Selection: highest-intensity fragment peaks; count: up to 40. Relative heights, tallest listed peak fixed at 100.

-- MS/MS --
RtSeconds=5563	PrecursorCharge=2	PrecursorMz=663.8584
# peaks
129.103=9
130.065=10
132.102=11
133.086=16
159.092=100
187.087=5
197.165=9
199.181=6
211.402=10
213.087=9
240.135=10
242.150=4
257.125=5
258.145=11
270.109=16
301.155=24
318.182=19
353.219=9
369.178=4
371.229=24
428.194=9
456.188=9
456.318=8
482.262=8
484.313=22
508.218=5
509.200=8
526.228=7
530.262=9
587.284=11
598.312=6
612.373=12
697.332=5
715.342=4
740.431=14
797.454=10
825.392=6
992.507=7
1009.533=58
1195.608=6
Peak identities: 132.10 [y1+ +L], 318.18 [y2+ +W], 530.26 [y4+ +PD], 587.28 [y5+ +G], 715.34 [y6+ +Q], 258.15 [b2+ +KE], 371.23 [b3+ +I], 484.31 [b4+ +I], 612.37 [b5+ +Q], 740.43 [b6+ +Q], 797.45 [b7+ +G], 1009.53 [b9+ +PD], 1195.61 [b10+ +W], 598.31 [b10++], 697.33 [y6-H2O+], 825.39 [y7-H2O+], 240.14 [b2-H2O+], 353.22 [b3-H2O+], 992.51 [b9-NH3+], 456.32 [a4+], 213.09 [int. PD], 242.15 [int. IQ], 257.13 [int. QQ], 270.11 [int. GPD], 456.19 [int. GPDW], 159.09 [Imm-W]
ID: KEIIQQGPDWL - near certain
Elemental formula: C61H95N15O18; Intensity explained: 76%; Backbone bonds with an ion: 8 of 10; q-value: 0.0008; Protein's organism: Homo sapiens; Observed mass: 1325.702 Da; Order not shown by the fragments: K1-E2, P8-D9

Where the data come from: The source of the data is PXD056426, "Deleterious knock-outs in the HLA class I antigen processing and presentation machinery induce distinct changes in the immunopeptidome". The sample originates from Homo sapiens. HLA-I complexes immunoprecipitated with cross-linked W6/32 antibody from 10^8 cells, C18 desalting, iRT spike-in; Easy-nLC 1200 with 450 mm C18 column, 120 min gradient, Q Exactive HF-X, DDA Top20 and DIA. Sample details: strain: HAP1; material: cultured cells; extract: HLA class I immunopeptides (W6/32 immunoprecipitation). Digestion enzyme: none used. The fragmentation method was HCD.